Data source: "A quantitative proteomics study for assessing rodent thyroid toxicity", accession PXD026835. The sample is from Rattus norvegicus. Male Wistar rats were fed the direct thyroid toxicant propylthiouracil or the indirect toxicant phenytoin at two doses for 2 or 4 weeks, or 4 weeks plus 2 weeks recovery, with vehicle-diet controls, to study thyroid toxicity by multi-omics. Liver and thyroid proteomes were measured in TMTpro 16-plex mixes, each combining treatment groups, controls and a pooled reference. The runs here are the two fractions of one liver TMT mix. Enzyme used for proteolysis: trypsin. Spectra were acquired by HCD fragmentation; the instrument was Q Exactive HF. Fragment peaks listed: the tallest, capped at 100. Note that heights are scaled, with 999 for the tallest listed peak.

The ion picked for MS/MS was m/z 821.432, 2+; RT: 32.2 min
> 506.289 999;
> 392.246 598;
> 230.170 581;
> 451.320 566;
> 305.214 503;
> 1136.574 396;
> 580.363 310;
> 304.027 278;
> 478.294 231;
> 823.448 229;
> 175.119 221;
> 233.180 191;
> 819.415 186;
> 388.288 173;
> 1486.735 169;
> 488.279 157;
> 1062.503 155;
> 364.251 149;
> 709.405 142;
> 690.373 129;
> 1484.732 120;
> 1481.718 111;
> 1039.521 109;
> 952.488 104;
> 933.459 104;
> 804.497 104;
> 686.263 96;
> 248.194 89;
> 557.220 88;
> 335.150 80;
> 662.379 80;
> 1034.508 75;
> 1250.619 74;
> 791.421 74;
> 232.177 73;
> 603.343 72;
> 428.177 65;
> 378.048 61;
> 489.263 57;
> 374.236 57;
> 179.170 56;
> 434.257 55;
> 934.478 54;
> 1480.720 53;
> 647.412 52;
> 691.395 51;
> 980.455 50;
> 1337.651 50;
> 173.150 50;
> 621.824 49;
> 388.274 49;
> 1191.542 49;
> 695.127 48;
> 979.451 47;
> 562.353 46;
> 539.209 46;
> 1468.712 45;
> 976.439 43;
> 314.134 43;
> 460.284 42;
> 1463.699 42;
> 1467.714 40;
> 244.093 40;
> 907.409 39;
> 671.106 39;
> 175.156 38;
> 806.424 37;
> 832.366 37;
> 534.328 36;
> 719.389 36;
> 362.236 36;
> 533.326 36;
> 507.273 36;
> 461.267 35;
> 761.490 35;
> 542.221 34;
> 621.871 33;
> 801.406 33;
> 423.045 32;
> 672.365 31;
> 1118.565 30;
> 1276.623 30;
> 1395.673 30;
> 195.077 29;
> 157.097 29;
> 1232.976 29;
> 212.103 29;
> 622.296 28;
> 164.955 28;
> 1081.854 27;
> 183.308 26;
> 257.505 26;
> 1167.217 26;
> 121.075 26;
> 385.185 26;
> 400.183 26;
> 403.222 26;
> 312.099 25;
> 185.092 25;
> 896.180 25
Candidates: {"[+304.2071]-SNPSENEEK[+304.2071]": "near certain"}
Modifications: a TMTpro tag on the N-terminus and a TMTpro tag on K9
Molecular formula: C56[13C]14H114N14[15N]4O26
Share of listed intensity explained: 61%
Cleavages seen: 8 of 8
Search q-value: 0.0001
Species: Rattus norvegicus
Order not shown by the fragments: none
Peak assignments:
internal PS-CO	157.097
internal PS	185.092
internal NP	212.103
internal EN	244.093
cleaved tag	305.214
internal PSE	314.134
a1	364.251
b1	392.246
y4-H2O(2+)	403.222
internal NPSE	428.177
y1	451.320
a2	478.294
b2-H2O	488.279
b2-NH3	489.263
b2	506.289
internal PSENE	557.220
y2-H2O	562.353
y2	580.363
b3	603.343
a4	662.379
b4-H2O	672.365
internal PSENEE	686.263
b4	690.373
y3-H2O	691.395
y3	709.405
a5	791.421
b5-H2O	801.406
y4-NH3	806.424
b5	819.415
y4	823.448
b6	933.459
y5-H2O	934.478
y5	952.488
a7	1034.508
y6	1039.521
b7	1062.503
y7-H2O	1118.565
y7	1136.574
b8	1191.542
y8	1250.619